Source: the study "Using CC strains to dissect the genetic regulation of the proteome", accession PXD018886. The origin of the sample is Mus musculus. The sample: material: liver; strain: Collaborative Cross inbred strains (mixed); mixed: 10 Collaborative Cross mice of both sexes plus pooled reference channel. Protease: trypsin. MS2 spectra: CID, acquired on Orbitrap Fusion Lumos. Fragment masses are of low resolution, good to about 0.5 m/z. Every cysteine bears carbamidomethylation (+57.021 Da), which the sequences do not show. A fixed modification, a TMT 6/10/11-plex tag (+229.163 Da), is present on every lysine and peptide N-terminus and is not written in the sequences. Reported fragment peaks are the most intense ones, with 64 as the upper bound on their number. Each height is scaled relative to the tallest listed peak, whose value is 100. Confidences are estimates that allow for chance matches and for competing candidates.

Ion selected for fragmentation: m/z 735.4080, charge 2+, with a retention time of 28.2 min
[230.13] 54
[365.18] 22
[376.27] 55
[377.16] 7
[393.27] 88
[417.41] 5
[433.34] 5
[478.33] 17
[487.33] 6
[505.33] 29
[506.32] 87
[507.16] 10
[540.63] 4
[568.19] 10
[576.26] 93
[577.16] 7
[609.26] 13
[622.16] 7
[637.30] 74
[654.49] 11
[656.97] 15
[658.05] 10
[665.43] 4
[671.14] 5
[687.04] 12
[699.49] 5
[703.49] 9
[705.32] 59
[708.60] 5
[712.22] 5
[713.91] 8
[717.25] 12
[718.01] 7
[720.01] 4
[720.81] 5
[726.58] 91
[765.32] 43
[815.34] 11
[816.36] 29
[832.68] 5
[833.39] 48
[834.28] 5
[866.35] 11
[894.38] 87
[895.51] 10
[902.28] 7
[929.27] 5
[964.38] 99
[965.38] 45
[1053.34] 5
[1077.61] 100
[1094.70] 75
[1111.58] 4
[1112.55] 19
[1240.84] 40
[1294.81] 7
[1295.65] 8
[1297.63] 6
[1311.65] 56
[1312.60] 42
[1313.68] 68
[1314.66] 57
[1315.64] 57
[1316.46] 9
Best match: YLMQEAEK
Est. probability: 99%
Other possibilities: none
Modified residues: only the fixed ones
Calculated monoisotopic mass: 1468.8001 Da
Precursor error: +0.9 ppm
Share of listed intensity explained: 65%
Backbone bonds with an ion: 7 of 7
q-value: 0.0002
Organism: Mus musculus
Order not shown by the fragments: none
Explained peaks:
ion	m/z
a1	365.18
y1	376.27
y1 isotope	377.16
b1	393.27
y5++	417.41
a2	478.33
y2-H2O	487.33
y2	505.33
b2	506.32
b2 isotope	507.16
y3	576.26
y3 isotope	577.16
a3	609.26
b3	637.30
y4	705.32
p-H2O++	726.58
b4	765.32
y5-H2O	815.34
y5-NH3	816.36
y5	833.39
y5 isotope	834.28
a5	866.35
b5	894.38
b5 isotope	895.51
y6	964.38
y7	1077.61
b7	1094.70